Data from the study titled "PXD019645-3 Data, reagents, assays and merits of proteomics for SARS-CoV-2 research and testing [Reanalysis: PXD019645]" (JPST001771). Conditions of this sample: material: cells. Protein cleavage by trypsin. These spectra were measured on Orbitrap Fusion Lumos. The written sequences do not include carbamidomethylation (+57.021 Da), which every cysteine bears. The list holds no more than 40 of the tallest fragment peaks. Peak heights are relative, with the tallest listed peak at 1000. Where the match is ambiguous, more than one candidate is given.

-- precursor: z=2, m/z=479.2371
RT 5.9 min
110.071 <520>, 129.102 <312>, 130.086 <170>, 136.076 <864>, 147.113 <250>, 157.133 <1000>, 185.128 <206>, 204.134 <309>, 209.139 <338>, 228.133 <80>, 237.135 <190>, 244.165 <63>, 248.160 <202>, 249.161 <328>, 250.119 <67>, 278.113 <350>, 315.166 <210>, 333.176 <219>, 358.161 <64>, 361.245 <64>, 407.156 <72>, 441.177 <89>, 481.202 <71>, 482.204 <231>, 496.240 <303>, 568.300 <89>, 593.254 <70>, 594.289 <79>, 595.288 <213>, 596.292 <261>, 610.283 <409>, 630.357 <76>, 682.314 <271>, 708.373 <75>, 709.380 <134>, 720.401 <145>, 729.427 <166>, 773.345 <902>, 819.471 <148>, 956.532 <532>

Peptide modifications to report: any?
No modifications to list.

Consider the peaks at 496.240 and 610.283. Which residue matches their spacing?
The separation is 114.043, consistent with asparagine (N) at residue mass 114.043.

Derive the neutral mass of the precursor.
(m/z − 1.00728) × 2 = 956.460 Da.

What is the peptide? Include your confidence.
1. ALYNYEGK | 0.99

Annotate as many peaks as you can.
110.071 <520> ?, 129.102 <312> y1-H2O, 130.086 <170> y1-NH3, 136.076 <864> Imm-Y, 147.113 <250> y1, 157.133 <1000> a2, 185.128 <206> b2, 204.134 <309> y2, 209.139 <338> ?, 228.133 <80> ?, 237.135 <190> ?, 244.165 <63> ?, 248.160 <202> ?, 249.161 <328> ?, 250.119 <67> int. YN-CO, 278.113 <350> int. YN, 315.166 <210> y3-H2O, 333.176 <219> y3, 358.161 <64> ?, 361.245 <64> ?, 407.156 <72> int. NYE, 441.177 <89> int. YNY, 481.202 <71> ?, 482.204 <231> ?, 496.240 <303> y4, 568.300 <89> ?, 593.254 <70> y5-NH3, 594.289 <79> ?, 595.288 <213> ?, 596.292 <261> ?, 610.283 <409> y5, 630.357 <76> ?, 682.314 <271> ?, 708.373 <75> ?, 709.380 <134> ?, 720.401 <145> ?, 729.427 <166> ?, 773.345 <902> y6, 819.471 <148> ?, 956.532 <532> ?